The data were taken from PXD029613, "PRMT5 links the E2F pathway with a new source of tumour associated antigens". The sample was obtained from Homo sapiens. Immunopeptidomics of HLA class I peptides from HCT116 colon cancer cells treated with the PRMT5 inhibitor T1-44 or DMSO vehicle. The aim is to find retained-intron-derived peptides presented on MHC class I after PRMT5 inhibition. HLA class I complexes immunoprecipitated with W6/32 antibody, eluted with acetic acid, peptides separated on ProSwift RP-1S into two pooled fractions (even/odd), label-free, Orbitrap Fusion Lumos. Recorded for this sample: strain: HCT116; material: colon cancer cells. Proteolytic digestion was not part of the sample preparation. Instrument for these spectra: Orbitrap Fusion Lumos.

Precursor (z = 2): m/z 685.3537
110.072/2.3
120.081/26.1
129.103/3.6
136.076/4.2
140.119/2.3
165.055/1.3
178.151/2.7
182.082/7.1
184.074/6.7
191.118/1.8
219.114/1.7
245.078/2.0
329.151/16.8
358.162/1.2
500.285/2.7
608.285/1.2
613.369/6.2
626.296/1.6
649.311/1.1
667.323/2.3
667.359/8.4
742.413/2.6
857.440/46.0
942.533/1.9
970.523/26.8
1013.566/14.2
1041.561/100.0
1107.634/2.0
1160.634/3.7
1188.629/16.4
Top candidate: RTEIIEDLAFY
Assignment confidence: 0.99
Close rivals: nothing close
Chemical formula: C63H96N14O20
Theoretical neutral mass: 1368.6925 Da
Mass error: +0.2 ppm
Intensity explained: 89%
Bonds covered: 7 of 10
Residues the ladder does not order: R1-I4
Interpreted peaks: 120.081 Imm-F, 136.076 Imm-Y, 182.082 y1, 191.118 int(AF-CO), 219.114 int(AF), 245.078 int(ED), 329.151 y2, 358.162 int(IED), 500.285 b4, 613.369 b5, 742.413 b6, 857.440 b7, 942.533 a8, 970.523 b8, 1013.566 a9, 1041.561 b9, 1160.634 a10, 1188.629 b10